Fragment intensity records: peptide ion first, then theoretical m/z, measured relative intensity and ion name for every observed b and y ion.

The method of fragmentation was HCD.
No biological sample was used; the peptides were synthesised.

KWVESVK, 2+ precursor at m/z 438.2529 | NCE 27
147.113 = 25% y1
246.181 = 3% y2
315.182 = 3% b2
333.213 = 13% y3
462.256 = 10% y4
561.324 = 48% y5
630.325 = 8% b5
729.393 = 11% b6
747.404 = 100% y6

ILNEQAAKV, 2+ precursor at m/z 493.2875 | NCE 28
118.086 = 3% y1
227.175 = 30% b2
246.181 = 11% y2
317.218 = 6% y3
341.218 = 5% b3
380.203 = 2% y7++
388.255 = 8% y4
434.748 = 1% b8++
436.745 = 4% y8++
470.261 = 2% b4
516.314 = 8% y5
598.320 = 1% b5
645.357 = 12% y6
669.357 = 2% b6
740.394 = 3% b7
759.400 = 100% y7
868.489 = 1% b8
872.484 = 34% y8

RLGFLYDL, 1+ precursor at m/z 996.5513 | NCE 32
270.192 = 4% b2
327.214 = 3% b3
410.192 = 3% y3
474.282 = 4% b4
587.366 = 3% b5
750.430 = 10% b6
865.457 = 100% b7